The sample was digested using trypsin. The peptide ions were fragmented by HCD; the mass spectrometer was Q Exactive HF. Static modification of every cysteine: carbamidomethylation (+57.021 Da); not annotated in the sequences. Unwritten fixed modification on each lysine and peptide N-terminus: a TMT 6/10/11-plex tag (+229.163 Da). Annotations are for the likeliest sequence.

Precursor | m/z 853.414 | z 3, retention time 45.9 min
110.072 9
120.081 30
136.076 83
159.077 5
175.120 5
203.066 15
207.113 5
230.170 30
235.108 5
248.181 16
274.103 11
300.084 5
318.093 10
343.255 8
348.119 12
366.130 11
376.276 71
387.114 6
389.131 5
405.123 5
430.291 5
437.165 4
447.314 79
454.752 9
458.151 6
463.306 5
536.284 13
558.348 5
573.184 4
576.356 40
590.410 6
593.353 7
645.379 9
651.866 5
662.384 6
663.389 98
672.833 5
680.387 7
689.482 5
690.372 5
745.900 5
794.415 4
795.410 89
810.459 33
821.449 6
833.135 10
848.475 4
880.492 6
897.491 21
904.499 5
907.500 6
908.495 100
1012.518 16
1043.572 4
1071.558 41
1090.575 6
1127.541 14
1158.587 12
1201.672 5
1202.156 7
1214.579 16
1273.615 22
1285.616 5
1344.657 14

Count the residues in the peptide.
The peptide has 19 residues.

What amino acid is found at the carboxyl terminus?
Lysine, written K.

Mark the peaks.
{"376.28": "y1 +K", "447.31": "y2 +A", "576.36": "y3 +E", "663.39": "y4 +S", "810.46": "y5 +F", "897.49": "y6 +S", "1012.52": "y7 +D", "1127.54": "y8 +D", "1214.58": "y9 +S", "1285.62": "y10 +A", "343.26": "b1 +L", "430.29": "b2 +S", "593.35": "b3 +Y", "680.39": "b4 +S", "795.41": "b5 +D", "908.50": "b6 +I", "1071.56": "b7 +Y", "1158.59": "b8 +S", "1273.62": "b9 +D", "1344.66": "b10 +A", "558.35": "y3-H2O", "645.38": "y4-H2O", "159.08": "internal AS", "203.07": "internal SD", "207.11": "internal SF-CO", "235.11": "internal SF", "274.10": "internal SDA", "300.08": "internal SDD-H2O", "318.09": "internal SDD", "348.12": "internal YSD-H2O", "366.13": "internal YSD", "389.13": "internal DASD", "405.12": "internal SDDS", "437.17": "internal YSDA", "120.08": "immonium F", "136.08": "immonium Y", "230.17": "cleaved tag"}

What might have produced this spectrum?
LSYSDIYSDASDDSFSEAK, probability 99%

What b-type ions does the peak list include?
b1, b2, b3, b4, b5, b6, b7, b8, b9 and b10.

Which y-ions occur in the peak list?
y1, y2, y3, y4, y5, y6, y7, y8, y9 and y10.

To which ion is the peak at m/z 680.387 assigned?
m/z 680.387 is b4: the first 4 residues (LSYS), charge 1+.